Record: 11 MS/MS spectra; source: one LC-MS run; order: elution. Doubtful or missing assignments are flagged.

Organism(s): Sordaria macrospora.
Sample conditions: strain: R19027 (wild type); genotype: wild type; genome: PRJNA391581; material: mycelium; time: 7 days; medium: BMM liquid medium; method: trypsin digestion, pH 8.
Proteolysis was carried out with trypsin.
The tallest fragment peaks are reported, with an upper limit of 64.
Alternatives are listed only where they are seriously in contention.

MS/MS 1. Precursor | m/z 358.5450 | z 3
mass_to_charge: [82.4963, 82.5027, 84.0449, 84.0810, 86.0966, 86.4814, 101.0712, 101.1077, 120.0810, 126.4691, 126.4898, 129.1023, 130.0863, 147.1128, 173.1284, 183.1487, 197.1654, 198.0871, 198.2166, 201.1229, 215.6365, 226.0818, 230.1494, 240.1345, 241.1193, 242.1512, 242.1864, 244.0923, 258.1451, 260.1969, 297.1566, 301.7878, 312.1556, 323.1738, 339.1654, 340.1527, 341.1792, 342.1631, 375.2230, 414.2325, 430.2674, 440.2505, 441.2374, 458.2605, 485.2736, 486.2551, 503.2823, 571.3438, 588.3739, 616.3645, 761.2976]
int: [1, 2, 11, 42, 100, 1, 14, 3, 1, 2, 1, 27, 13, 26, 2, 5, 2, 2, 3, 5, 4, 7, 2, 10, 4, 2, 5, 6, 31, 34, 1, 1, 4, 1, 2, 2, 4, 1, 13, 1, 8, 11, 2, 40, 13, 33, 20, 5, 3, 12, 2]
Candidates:
1. KETVLQDLK - 99%
Molecular formula: C47H84N12O16; Calculated mass: 1072.6128 Da; Protein match: PH domain-containing protein (SMACR_06313, A0A8S9A2Y7)
Labelled peaks:
immonium E-H2O	84.04
immonium K-NH3	84.08
immonium L/I	86.10
immonium Q	101.07
a1	101.11
y1-H2O	129.10
y1-NH3	130.09
y1	147.11
internal TV-CO	173.13
internal TV	201.12
a2	230.15
b2-H2O	240.13
b2-NH3	241.12
internal LQ	242.15
y2-H2O	242.19
internal QD	244.09
b2	258.15
y2	260.20
b3-H2O	341.18
b3-NH3	342.16
y3	375.22
a4	430.27
b4-H2O	440.25
b4-NH3	441.24
b4	458.26
y4-H2O	485.27
y4-NH3	486.26
y4	503.28
b5	571.34
y5	616.36

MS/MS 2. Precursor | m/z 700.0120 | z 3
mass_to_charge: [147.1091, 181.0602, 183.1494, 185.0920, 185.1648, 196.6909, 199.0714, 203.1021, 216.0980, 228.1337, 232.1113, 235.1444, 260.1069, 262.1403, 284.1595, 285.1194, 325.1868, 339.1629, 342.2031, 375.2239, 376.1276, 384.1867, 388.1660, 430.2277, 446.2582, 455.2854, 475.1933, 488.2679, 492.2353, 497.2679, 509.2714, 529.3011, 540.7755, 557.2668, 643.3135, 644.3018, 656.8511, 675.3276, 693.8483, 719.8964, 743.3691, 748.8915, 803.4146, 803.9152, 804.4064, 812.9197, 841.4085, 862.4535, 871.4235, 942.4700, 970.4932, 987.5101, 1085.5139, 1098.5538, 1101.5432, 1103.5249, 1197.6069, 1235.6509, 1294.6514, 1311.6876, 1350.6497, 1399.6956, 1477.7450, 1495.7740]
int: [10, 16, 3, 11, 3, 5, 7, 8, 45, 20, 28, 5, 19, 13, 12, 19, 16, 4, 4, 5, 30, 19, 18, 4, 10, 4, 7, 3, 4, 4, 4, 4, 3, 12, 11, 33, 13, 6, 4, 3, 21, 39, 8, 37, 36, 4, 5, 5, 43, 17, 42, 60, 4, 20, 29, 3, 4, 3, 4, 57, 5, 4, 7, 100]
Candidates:
1. SQC[+57.0215]VQPSPLNPSKNDALDK - 99%
Molecular formula: C87H144N26O32S; Calculated mass: 2097.0161 Da; Protein match: Peptidase M20 dimerisation domain-containing protein (SMACR_08404, A0A8S8ZI54)
Labelled peaks:
internal PS	185.09
b2-NH3	199.07
b2	216.10
internal VQ	228.13
internal C[+57.0215]V-CO	232.11
internal C[+57.0215]V	260.11
y2	262.14
internal VQP	325.19
y3	375.22
b3	376.13
internal QC[+57.0215]V	388.17
y4	446.26
b4	475.19
internal PSPLN	509.27
y6	675.33
y7	803.41
y15-NH3^2	803.92
y9-NH3	970.49
y9	987.51
y10	1101.54
y11-NH3	1197.61
y12-NH3	1294.65
y12	1311.69
y14-H2O	1477.75
y14	1495.77

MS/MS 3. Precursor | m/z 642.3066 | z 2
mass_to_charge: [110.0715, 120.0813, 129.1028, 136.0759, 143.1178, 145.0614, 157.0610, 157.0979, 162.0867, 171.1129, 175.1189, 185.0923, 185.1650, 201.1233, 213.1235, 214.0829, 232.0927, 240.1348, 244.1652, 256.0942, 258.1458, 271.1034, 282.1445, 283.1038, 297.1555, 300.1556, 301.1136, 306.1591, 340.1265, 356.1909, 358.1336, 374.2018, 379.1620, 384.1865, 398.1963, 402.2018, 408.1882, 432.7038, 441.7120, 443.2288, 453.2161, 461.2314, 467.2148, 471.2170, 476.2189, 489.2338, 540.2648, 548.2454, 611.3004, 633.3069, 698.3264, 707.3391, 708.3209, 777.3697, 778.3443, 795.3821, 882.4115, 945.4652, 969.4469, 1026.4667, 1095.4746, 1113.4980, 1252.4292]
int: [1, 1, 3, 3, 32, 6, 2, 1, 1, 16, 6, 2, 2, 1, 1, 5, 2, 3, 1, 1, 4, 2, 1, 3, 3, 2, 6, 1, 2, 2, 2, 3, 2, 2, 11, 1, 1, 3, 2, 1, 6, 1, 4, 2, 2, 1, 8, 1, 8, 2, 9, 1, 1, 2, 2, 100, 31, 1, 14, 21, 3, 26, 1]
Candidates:
1. GLSGSSPSASFMR - 99%
Molecular formula: C53H86N16O19S; Calculated mass: 1282.5976 Da; Protein match: Uncharacterized protein (SMACR_05947, A0A8S8ZUK8)
Labelled peaks:
immonium F	120.08
a2	143.12
internal SG	145.06
internal SP-CO	157.10
b2	171.11
y1	175.12
internal SP	185.09
internal LS	201.12
internal SGS-H2O	214.08
internal SGS	232.09
b3-H2O	240.13
b3	258.15
b4-H2O	297.16
y2	306.16
a5	374.20
b5-H2O	384.19
y7^2	398.20
b5	402.20
y8-H2O^2	432.70
y8^2	441.71
b6-H2O	471.22
y9-H2O^2	476.22
b6	489.23
y4	540.26
y11-H2O^2	548.25
y5	611.30
precursor-H2O^2	633.31
y6	698.33
y7-H2O	777.37
y7-NH3	778.34
y7	795.38
y8	882.41
y9	969.45
y10	1026.47
y11-H2O	1095.47
y11	1113.50

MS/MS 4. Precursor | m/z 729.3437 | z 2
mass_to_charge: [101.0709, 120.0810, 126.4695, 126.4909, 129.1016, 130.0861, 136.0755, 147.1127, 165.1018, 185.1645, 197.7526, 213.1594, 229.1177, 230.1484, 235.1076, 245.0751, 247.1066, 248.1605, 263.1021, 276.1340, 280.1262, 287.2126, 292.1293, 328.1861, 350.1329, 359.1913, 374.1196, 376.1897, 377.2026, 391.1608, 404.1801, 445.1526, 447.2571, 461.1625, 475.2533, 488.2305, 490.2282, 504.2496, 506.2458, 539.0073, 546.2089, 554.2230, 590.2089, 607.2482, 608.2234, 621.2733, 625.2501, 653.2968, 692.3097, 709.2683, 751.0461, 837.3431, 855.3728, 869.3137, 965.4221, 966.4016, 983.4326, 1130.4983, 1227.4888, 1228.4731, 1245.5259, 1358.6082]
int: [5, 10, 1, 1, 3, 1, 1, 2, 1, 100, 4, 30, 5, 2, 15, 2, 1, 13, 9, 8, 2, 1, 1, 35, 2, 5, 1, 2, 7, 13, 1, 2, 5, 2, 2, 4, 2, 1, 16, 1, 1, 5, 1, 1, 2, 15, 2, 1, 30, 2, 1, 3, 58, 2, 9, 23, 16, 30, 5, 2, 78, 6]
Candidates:
1. VIDFQYADEETK - 99%
Molecular formula: C65H96N14O24; Calculated mass: 1456.6722 Da; Protein match: AA1-like domain-containing protein (SMACR_04579, A0A8S9A4B2)
Labelled peaks:
immonium Q	101.07
immonium F	120.08
y1-H2O	129.10
y1-NH3	130.09
immonium Y	136.08
y1	147.11
a2	185.16
b2	213.16
internal ID	229.12
y2-H2O	230.15
internal YA	235.11
internal DE	245.08
y2	248.16
internal DF	263.10
internal FQ	276.13
internal QY	292.13
b3	328.19
internal YAD	350.13
y3-H2O	359.19
internal DEE	374.12
y3	377.20
internal DFQ	391.16
internal ADEE	445.15
a4	447.26
b4	475.25
y4-H2O	488.23
y4	506.25
internal DFQY	554.22
y5	621.27
y6	692.31
y7	855.37
y8-H2O	965.42
y8-NH3	966.40
y8	983.43
y9	1130.50
y10	1245.53
y11	1358.61

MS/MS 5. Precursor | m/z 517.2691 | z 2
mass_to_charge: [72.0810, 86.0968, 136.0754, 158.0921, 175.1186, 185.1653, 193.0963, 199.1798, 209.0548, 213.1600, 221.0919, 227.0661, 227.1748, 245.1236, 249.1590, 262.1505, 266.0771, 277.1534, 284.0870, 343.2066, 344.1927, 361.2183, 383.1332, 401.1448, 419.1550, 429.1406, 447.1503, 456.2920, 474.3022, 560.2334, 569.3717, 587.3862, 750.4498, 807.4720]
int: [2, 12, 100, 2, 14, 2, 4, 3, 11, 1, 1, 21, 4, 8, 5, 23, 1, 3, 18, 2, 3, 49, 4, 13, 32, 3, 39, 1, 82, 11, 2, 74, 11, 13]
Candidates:
1. [-18.0106]-EDGYLLVSR - 75%
2. other - 25%
Labelled peaks:
immonium V	72.08
immonium L/I	86.10
immonium Y	136.08
y1-NH3	158.09
y1	175.12
internal LV-CO	185.17
internal GY-CO	193.10
internal LL-CO	199.18
b2-H2O	209.05
internal LV	213.16
internal GY	221.09
b2	227.07
internal LL	227.17
y2-NH3	245.12
internal YL-CO	249.16
y2	262.15
b3-H2O	266.08
internal YL	277.15
b3	284.09
y3-H2O	343.21
y3-NH3	344.19
y3	361.22
a4	419.16
b4-H2O	429.14
b4	447.15
y4-H2O	456.29
y4	474.30
b5	560.23
y5-H2O	569.37
y5	587.39
y6	750.45
y7	807.47

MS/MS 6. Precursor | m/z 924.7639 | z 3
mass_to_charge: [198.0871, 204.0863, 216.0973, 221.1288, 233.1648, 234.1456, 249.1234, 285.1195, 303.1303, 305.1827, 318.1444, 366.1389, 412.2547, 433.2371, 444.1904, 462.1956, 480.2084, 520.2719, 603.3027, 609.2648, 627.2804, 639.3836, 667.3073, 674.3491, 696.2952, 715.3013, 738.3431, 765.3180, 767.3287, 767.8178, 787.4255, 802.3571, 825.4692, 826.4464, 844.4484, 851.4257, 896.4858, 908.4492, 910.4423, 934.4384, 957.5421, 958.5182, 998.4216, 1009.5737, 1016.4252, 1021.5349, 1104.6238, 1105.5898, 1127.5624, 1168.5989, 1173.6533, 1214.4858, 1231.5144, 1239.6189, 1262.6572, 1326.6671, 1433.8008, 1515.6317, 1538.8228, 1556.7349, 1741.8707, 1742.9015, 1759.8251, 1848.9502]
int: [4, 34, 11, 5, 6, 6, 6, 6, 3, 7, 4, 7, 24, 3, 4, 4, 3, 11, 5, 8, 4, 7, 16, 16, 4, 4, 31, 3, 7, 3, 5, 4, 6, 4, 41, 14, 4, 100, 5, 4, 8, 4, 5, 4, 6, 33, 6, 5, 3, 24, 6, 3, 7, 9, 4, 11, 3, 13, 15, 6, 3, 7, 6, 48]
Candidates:
1. FTSGSFSSSQSQSQSAFIGLAM[+15.9949]SQASK - 99%
Molecular formula: C117H182N32O44S; Calculated mass: 2771.2708 Da; Protein match: DUF7721 domain-containing protein (SMACR_00186, A0A8S9A4J2)
Labelled peaks:
internal SQ-H2O	198.09
internal SQ	216.10
a2	221.13
y2	234.15
b2	249.12
internal SSQ-H2O	285.12
internal SSQ	303.13
y3	305.18
b3-H2O	318.14
y4	433.24
b5-H2O	462.20
b5	480.21
y5	520.27
b6-H2O	609.26
b6	627.28
y6	667.31
y7-CH4SO	674.35
b7-H2O	696.30
y7	738.34
y8-CH4SO	787.43
y9-CH4SO	844.45
y8	851.43
y9	908.45
y18-NH3^2	934.44
b10-H2O	998.42
b10	1016.43
y10	1021.53
y11	1168.60
b12-NH3	1214.49
b12	1231.51
y13	1326.67
b15-H2O	1515.63

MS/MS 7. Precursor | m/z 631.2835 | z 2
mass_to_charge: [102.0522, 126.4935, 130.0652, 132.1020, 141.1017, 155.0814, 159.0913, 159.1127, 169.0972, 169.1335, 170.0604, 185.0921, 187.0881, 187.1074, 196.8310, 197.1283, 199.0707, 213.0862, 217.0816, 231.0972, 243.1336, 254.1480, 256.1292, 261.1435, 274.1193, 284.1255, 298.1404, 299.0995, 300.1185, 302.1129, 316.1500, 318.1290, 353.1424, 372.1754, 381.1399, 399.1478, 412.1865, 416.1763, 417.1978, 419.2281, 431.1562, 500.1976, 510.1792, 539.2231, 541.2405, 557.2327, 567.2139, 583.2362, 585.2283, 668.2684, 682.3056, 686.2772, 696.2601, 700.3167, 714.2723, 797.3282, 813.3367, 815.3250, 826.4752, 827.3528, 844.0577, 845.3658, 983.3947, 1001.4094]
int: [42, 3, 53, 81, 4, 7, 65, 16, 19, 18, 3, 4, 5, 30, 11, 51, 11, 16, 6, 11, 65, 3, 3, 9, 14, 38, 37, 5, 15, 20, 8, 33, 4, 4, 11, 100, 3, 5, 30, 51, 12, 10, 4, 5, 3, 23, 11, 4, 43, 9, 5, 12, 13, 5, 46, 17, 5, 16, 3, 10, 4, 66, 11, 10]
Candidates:
1. VSETPGEDWEL - 99%
Molecular formula: C55H80N12O22; Calculated mass: 1260.5510 Da; Protein match: Gfd2/YDR514C-like C-terminal domain-containing protein (SMACR_00163, A0A8S8ZIT2)
Labelled peaks:
y1	132.10
immonium W	159.09
a2	159.11
b2-H2O	169.10
b2	187.11
y2-H2O	243.13
internal TPG	256.13
y2	261.14
internal PGE	284.13
b3-H2O	298.14
internal SET-H2O	300.12
b3	316.15
internal SET	318.13
internal PGED	399.15
b4	417.20
internal EDW	431.16
internal PGEDW	585.23
b7-H2O	682.31
b7	700.32
internal PGEDWE	714.27
b8-H2O	797.33
y7-H2O	827.35
y7	845.37
b9	1001.41

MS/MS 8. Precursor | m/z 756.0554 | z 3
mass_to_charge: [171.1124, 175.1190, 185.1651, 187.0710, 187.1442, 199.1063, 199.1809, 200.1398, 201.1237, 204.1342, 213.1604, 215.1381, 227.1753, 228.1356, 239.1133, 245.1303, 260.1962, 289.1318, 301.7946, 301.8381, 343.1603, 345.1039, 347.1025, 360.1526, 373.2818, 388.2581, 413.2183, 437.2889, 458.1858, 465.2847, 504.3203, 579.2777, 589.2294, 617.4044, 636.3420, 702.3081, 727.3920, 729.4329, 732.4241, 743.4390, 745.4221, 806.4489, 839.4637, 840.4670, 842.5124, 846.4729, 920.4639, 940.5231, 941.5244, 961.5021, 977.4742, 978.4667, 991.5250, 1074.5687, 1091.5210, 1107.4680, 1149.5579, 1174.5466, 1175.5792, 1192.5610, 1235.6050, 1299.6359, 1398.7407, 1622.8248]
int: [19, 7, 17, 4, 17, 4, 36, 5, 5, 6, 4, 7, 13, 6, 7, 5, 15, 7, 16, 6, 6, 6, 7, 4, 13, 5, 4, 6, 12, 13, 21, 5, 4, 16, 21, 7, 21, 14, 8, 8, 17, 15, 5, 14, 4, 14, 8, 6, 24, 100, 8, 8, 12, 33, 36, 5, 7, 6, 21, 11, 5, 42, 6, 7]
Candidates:
1. IITHPN[-17.0265]FNGNTLDNDIMLIK - 35%
2. IITHPNFN[-17.0265]GNTLDNDIMLIK - 35%
3. other - 30%
Labelled peaks for the leading candidate:
y3^2	187.14
a2	199.18
internal IT	215.14
b2	227.18
internal TH	239.11
internal IM	245.13
y2	260.20
internal LDN	343.16
internal DND	345.10
y3	373.28
a4	437.29
internal LDND	458.19
b4	465.28
y4	504.32
y5	617.40
y11-H2O^2	636.34
y6	732.42
y7	846.47
b8	920.46
y8	961.50
b9	977.47
y9	1074.57
b10	1091.52
b11-H2O	1174.55
b11	1192.56

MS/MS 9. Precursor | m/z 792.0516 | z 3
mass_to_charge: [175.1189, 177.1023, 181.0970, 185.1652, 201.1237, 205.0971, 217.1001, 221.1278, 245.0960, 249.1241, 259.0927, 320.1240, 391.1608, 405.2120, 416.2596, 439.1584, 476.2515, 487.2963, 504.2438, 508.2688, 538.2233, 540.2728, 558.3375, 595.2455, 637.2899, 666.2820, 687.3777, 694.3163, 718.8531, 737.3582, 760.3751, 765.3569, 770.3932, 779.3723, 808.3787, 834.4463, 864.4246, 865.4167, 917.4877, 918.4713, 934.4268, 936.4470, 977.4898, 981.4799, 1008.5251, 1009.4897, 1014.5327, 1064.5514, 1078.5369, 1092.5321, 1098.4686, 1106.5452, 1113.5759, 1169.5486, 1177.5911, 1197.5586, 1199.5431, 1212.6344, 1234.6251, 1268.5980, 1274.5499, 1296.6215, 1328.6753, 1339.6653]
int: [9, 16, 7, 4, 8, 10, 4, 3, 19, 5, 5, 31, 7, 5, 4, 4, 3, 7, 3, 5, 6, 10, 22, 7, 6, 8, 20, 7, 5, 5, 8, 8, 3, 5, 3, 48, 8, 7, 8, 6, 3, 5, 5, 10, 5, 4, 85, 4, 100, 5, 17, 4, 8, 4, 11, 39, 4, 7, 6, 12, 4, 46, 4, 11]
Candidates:
1. GFDIAGVEGHN[+0.9840]VVPM[+15.9949]FEAALQR - 90%
Molecular formula: C105H160N28O33S; Calculated mass: 2373.1423 Da; Protein match: Phosphotransferase (SMACR_05818, A0A8S8ZJH6)
Labelled peaks:
y1	175.12
a2	177.10
b2	205.10
internal PM[+15.9949]-CO	217.10
internal PM[+15.9949]	245.10
b3	320.12
y3	416.26
internal EGHN[+0.9840]	439.16
a5	476.25
y4	487.30
b5	504.24
y5	558.34
y6	687.38
y7	834.45
y8-CH4SO	917.49
y8	981.48
y9-CH4SO	1014.53
y9	1078.54
b11	1098.47
y10	1177.59
b12	1197.56
b13	1296.62

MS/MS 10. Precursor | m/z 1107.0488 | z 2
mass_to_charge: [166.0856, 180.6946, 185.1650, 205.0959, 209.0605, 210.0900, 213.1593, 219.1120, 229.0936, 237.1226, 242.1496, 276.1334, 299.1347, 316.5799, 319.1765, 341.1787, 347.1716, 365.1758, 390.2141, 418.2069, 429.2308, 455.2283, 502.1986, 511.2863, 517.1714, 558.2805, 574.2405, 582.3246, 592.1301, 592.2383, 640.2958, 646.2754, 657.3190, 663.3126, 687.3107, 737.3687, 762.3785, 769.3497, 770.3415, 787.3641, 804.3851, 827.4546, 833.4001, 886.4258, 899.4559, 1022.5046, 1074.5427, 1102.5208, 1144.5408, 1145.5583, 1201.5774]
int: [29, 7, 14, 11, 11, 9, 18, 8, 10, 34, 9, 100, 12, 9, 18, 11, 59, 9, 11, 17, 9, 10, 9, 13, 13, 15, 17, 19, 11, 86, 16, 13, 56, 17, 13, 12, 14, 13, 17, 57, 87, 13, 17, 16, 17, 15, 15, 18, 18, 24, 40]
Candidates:
1. IVSENNFPTAAGLASSAAGFAAF - 90%
Molecular formula: C100H149N25O32; Calculated mass: 2212.0800 Da; Protein match: Diphosphomevalonate decarboxylase (SMACR_03607, A0A8S8ZZ78)
Labelled peaks:
y1	166.09
a2	185.17
b2	213.16
y2-H2O	219.11
y2	237.12
internal AGL	242.15
internal AGF	276.13
internal PTAA	341.18
internal AAGF	347.17
b4	429.23
y4	455.23
internal PTAAGL	511.29
b6-NH3	640.30
b6	657.32
b7-NH3	787.36
b7	804.39
b12	1201.58

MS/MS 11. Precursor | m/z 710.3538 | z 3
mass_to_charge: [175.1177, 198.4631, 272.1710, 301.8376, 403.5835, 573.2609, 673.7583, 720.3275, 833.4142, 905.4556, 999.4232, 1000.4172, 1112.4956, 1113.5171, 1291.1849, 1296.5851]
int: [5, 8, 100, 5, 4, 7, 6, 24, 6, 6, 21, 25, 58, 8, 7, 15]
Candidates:
1. ETDLD[-18.0106]AEKDIIALFADDPR - 10%
2. ETDLDAEKD[-18.0106]IIALFADDPR - 10%
3. ETD[-18.0106]LDAEKDIIALFADDPR - 10%
4. other - 70%
Labelled peaks for the leading candidate:
y1	175.12
y2	272.17
y5	573.26
y6	720.33
y7	833.41
b9	999.42
b10	1112.50